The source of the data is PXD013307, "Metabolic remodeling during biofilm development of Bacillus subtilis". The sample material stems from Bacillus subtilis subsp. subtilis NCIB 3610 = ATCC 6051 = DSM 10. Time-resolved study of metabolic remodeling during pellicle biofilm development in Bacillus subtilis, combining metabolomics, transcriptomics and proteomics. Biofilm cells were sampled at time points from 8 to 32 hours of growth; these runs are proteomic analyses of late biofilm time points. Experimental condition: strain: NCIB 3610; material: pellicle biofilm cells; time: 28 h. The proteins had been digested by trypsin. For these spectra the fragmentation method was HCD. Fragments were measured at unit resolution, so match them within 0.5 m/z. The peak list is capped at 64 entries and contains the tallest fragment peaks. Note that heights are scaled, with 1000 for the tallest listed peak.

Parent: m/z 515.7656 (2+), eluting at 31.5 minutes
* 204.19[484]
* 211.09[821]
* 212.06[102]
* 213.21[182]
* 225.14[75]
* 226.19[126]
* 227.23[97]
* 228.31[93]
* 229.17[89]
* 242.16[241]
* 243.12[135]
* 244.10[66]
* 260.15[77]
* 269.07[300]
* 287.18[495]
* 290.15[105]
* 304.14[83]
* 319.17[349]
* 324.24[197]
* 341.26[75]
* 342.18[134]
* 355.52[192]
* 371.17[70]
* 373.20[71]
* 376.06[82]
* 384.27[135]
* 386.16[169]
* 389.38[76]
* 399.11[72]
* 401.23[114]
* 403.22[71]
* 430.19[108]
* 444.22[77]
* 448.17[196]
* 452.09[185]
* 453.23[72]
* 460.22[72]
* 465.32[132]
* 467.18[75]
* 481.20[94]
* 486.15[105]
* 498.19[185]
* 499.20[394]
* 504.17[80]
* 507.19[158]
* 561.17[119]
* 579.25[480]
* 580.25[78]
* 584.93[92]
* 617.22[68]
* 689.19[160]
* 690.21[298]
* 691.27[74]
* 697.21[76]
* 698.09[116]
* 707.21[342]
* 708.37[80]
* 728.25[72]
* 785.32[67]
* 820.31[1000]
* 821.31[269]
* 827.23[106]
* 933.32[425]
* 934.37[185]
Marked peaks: y2+ 204.19, y3+ 319.17, y4+ 448.17, y5+ 579.25, y5++ 290.15, y6+ 707.21, y7+ 820.31, y8+ 933.32, y8++ 467.18, b2+ 211.09, b3+ 324.24, b4+ 452.09, b7+ 827.23, y4-H2O+ 430.19, y5-H2O+ 561.17, y6-NH3+ 690.21, b4+ iso1 453.23, y5+ iso1 580.25, y6-NH3+ iso1 691.27, y6+ iso1 708.37, y7+ iso1 821.31, y8+ iso1 934.37
Peptide call: PLLQMEDGK (confidence 99%)
Elemental formula: C44H75N11O15S; Theoretical neutral mass: 1029.5165 Da; Mass error: +0.2 ppm; Intensity explained: 53%; Species: Bacillus subtilis; Stretches of unproven order: G8-K9